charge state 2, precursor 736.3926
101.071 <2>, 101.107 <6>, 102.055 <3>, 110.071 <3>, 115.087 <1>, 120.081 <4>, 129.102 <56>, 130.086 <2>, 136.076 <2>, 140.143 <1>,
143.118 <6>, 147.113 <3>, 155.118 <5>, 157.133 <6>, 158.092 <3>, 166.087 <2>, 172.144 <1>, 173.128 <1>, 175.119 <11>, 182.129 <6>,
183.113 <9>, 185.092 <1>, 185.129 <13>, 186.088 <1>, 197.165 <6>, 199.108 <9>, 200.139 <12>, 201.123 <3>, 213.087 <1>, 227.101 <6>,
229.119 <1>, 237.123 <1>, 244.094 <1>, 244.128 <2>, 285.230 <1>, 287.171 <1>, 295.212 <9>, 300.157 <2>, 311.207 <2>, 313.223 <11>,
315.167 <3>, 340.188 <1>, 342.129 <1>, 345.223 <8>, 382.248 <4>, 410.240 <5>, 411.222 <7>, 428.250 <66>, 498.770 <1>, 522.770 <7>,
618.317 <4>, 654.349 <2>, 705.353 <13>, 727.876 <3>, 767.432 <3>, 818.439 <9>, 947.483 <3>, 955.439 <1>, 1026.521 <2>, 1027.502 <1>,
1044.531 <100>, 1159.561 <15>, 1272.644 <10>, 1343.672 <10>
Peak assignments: y1 +R = 175.119 | y3 +GL = 345.223 | y6 +SGE = 618.317 | y7 +S = 705.353 | y8 +I = 818.439 | y9 +E = 947.483 | y10 +P = 1044.531 | y10++ = 522.770 | y11 +D = 1159.561 | y12 +L = 1272.644 | y13 +A = 1343.672 | b2 +KA = 200.139 | b3 +L = 313.223 | b4 +D = 428.250 | b6 +PE = 654.349 | b7 +I = 767.432 | y1-NH3 = 158.092 | y10-H2O = 1026.521 | y10-NH3 = 1027.502 | b2-H2O = 182.129 | b2-NH3 = 183.113 | b3-H2O = 295.212 | b4-H2O = 410.240 | b4-NH3 = 411.222 | a1 = 101.107 | a2 = 172.144 | a3 = 285.230 | p-NH3++ = 727.876 | int AL-CO = 157.133 | int IS-CO = 173.128 | int DP-CO = 185.092 | int AL = 185.129 | int PE-CO = 199.108 | int IS = 201.123 | int DP = 213.087 | int PE = 227.101 | int LD = 229.119 | int GEG = 244.094 | int ALD = 300.157 | int PEI = 340.188 | int DPE = 342.129 | imm(E) = 102.055
Matches:
1) KALDPEISSGEGLR (0.99)
Chemical formula: C62H106N18O23; Monoisotopic mass: 1470.7678 Da; Backbone bonds with an ion: 10 of 13; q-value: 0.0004; Protein: Desmocollin-1 (DSC1, Q08554); Location: 494-507; Taxon: Homo sapiens

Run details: Sample: Homo sapiens. Sample conditions: material: skin stratum corneum (tape strip); clinical group: actinic keratosis lesion. Digest: trypsin. The instrument was Q Exactive, and the fragmentation method was HCD.